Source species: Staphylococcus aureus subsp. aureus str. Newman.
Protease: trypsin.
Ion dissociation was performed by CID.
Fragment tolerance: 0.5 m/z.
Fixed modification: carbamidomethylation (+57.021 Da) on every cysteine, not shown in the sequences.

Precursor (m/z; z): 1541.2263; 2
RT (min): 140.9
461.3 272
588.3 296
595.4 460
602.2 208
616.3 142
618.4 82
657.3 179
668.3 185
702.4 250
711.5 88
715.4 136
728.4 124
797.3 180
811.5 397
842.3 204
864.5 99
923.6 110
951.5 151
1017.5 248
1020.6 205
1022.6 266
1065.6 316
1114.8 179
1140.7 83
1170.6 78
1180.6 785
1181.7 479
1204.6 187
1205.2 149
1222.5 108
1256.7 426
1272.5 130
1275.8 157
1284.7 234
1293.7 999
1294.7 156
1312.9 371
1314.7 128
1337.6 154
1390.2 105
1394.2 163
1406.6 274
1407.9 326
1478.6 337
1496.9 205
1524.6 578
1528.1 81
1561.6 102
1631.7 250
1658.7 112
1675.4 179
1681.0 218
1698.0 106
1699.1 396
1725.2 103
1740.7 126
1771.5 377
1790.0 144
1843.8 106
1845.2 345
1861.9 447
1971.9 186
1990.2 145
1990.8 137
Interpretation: QYDVINETEEYYQIIDNSGLVGGYYK[+8.0142]
Confidence in the match: highly likely, 90%
Elemental formula: C133[13C]6H201N29[15N]2O48; Calculated monoisotopic mass: 3080.4382 Da; Bond coverage: 8 of 25; Neutral mass: 3080.438 Da; Residues the ladder does not order: Q1-Y11, Y12-Q13, G19-V21, G22-K26
Peak annotations: [(595.4, "y5"), (602.2, "b5-NH3"), (715.4, "b6-H2O"), (864.5, "y8"), (951.5, "y9"), (1065.6, "y10"), (1180.6, "y11"), (1181.7, "y11 M+1"), (1204.6, "b10-NH3"), (1293.7, "y12"), (1294.7, "y12 M+1"), (1406.6, "y13"), (1658.7, "b13-NH3"), (1698.0, "y15"), (1971.9, "y17-H2O")]